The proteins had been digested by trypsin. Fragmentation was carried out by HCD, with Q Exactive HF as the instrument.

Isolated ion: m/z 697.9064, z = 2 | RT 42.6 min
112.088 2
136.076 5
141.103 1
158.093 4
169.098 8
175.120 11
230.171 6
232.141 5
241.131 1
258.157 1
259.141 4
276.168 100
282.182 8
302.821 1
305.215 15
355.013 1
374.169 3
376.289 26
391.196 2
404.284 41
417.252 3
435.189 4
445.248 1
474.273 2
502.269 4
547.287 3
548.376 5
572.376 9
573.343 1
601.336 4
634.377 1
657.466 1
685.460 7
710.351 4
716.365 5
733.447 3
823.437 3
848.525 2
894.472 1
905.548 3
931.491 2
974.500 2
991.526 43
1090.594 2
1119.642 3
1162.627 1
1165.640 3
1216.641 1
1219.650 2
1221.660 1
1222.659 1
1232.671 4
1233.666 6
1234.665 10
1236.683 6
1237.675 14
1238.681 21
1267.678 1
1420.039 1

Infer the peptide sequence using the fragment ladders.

The neutral mass calculated from the precursor m/z 697.9064 and charge 2+ is 1393.798 Da.

y-ion series, C-terminus onward, starting at 19.018 (water plus a proton):
y1 175.120: +156.102 = R
y2 276.168: +101.048 = T
y3 391.196: +115.028 = D
y ion 547.287: +156.091 = a gap that may be R, or G + V (this step gives no order)
y ion 710.351: +163.064 = Y
y ion 823.437: +113.086 = L/I
y ion 894.472: +71.035 = A
y ion 991.526: +97.054 = P
End of the y ladder to MH+: 403.28 = V with the terminal +304.21

b series | from N-terminus | start H+ (1.007):
b1 404.284: +403.277 = V with the terminal +304.21
b3 572.376: +168.092 = a gap that may be A + P (this step gives no order)
b4 685.460: +113.084 = L/I
b5 848.525: +163.065 = Y
b6 905.548: +57.023 = G
b8 1119.642: +214.094 = a gap that may be D + V (this step gives no order)
Last b ion to MH+ minus water: 257.15 = a gap that may be R + T (this step gives no order)

Joining the ladders at b 905.548 and y 391.196: 99.07 = V

For the matched peptide, [TMTpro]-VPAIYGVDTR, the calculated mass is 1393.789 Da. The steps do not tell L from I, so the letters chosen there are not shown by the ladders.

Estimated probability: 0.99
Labelled peaks:
276.168	y2
991.526	y9
404.284	b1
376.289	a1
305.215	tag ion
175.120	y1
572.376	b3
282.182	internal PAI
169.098	internal PA
685.460	b4
136.076	imm Y
435.189	internal YGVD
710.351	y6
158.093	y1-NH3
601.336	internal PAIYGV
502.269	internal PAIYG
259.141	y2-NH3
1119.642	b8
374.169	y3-NH3
547.287	y5
823.437	y7
905.548	b6
391.196	y3
974.500	y9-NH3
848.525	b5
112.088	imm R-NH3
657.466	a4
445.248	internal PAIY
894.472	y8
141.103	internal PA-CO
258.157	y2-H2O